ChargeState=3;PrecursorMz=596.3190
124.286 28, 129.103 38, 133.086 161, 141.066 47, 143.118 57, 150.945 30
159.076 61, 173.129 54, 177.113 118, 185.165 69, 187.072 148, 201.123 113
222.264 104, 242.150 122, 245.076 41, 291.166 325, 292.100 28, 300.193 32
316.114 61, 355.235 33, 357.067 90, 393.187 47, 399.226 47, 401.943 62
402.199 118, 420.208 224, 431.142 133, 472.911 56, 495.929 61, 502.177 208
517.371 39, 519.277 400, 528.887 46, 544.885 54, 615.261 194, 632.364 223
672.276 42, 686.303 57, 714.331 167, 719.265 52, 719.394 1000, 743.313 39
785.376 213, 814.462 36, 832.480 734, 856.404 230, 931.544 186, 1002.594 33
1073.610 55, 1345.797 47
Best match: ADEDAIVAAVLSIVEGSK (confident, 99%)
Molecular formula: C77H131N19O29; Matched intensity: 80%; Bonds covered: 14 of 17; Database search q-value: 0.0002; Neutral mass: 1785.935 Da; Residues the ladder does not order: A1-D2, G16-K18
Annotated peaks: y1-H2O at 129.103, a2 at 159.076, int. LS-CO at 173.129, b2 at 187.072, int. LS at 201.123, int. VAA at 242.150, int. DE at 245.076, y3 at 291.166, int. VLS at 300.193, b3 at 316.114, int. AIVA at 355.235, int. DAIV at 399.226, y4-H2O at 402.199, y4 at 420.208, b4 at 431.142, b5 at 502.177, y5 at 519.277, b6 at 615.261, y6 at 632.364, b7 at 714.331, y7 at 719.394, b8 at 785.376, y8-H2O at 814.462, y8 at 832.480, b9 at 856.404, y9 at 931.544, y10 at 1002.594, y11 at 1073.610

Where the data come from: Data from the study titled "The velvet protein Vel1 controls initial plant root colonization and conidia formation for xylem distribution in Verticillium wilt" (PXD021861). The sample analysed here came from Verticillium dahliae JR2. Protease used: trypsin. Analysis was carried out on Q Exactive HF. These are deconvoluted peaks, so an ion of higher charge, the precursor included, can appear at its 1+ m/z.